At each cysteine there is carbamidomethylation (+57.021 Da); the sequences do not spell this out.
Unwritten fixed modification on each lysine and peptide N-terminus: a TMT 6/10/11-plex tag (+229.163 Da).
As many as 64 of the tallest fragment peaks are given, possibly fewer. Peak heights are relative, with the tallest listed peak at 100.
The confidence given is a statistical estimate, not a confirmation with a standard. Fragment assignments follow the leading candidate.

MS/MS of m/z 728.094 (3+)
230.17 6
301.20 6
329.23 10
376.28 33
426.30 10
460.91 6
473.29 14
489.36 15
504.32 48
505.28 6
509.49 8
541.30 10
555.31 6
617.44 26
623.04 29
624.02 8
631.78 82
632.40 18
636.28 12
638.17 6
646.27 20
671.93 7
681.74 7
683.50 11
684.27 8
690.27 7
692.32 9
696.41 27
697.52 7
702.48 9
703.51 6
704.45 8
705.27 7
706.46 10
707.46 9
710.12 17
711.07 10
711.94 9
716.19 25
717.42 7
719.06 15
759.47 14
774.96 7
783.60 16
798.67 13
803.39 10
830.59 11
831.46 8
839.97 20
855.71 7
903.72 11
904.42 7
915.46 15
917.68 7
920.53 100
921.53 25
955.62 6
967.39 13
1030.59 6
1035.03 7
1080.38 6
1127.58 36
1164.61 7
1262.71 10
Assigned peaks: 376.28 is y(1)+ +K, 504.32 is y(2)+ +Q, 617.44 is y(3)+ +I, 803.39 is y(5)+ +GE, 917.68 is y(6)+ +N, 1262.71 is y(9)+ +PFT, 631.78 is y(9)++, 509.49 is b(8)++, 1164.61 is b(9)+ +F, 690.27 is b(11)++ +TN, 719.06 is b(12)++ +G, 783.60 is b(13)++ +E, 839.97 is b(14)++ +I, 623.04 is y(9)-H2O++, 706.46 is b(5)-H2O+, 710.12 is b(12)-H2O++, 696.41 is a(5)+, 920.53 is b(7)+ or y(15)++, 505.28 is y(2)+ 13C
Possible peptides:
* LNGPLPVPFTNGEIQK | near certain
Modifications: only the fixed ones
Molecular formula: C95[13C]8H166N22[15N]2O27
Calculated mass: 2181.2563 Da
Matched intensity: 50%
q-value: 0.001
Source protein: Na(+)/H(+) exchange regulatory cofactor NHE-RF1 (NHERF1, O14745)
Observed mass: 2181.260 Da
Specificity: one end was not made by the enzyme
Stretches of unproven order: L1-V7

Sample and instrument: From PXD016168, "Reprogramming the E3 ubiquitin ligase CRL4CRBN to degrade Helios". The sample was sourced from Homo sapiens. The sample: run type: fraction series; strain: Jurkat; material: cells; health: T-cell acute lymphoblastic leukemia cell line; time: 4 hours; tmt channels: vehicle (DMSO) x3, ALV1 1 µM, ALV2 1 µM; fraction: 1. The sample was digested using trypsin. Acquisition: CID on Orbitrap Fusion Lumos. The fragment scans are low resolution (about ±0.5 m/z).